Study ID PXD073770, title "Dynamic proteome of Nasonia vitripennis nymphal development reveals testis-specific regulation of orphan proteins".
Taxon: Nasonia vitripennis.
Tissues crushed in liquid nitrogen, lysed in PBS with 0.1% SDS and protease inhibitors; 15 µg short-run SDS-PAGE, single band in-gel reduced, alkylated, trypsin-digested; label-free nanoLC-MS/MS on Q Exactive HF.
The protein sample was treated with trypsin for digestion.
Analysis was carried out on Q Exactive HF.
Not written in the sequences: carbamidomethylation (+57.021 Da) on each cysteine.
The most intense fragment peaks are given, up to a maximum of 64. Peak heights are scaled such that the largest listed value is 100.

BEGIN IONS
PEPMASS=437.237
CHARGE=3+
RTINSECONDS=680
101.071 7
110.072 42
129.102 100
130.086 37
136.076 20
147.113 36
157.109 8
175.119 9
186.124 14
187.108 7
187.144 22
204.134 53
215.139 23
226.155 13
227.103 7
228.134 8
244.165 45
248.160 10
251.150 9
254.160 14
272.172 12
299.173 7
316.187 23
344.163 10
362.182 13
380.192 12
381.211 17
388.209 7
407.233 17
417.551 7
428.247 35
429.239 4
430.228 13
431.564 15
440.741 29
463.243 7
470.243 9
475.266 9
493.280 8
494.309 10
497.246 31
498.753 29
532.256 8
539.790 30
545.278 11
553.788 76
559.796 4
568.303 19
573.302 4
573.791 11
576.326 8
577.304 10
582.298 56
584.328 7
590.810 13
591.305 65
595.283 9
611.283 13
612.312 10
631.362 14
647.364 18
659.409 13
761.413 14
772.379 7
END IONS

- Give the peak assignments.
  147.113  y1 +K
204.134  y2 +G
430.228  y4 +PE
407.233  y7++ +NLR
577.304  y10++ +PQD
254.160  b2 +RP
497.246  b4 +QD
611.283  b5 +N
440.741  b7++ +LR
553.788  b9++ +PE
582.298  b10++ +G
129.102  y1-H2O
130.086  y1-NH3
186.124  y2-H2O
187.108  y2-NH3
545.278  b9-NH3++
573.791  b10-NH3++
431.564  precursor-NH3+++
101.071  Imm-Q

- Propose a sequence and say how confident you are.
  * RPQDNLRPEGK [99%]
Likely co-fragmented peptide: INAICRK, charge 2, m/z 437.75; its peaks: b2 228.134, b3 299.173, y3 463.243, y4 576.326, y5 647.364, y6 761.413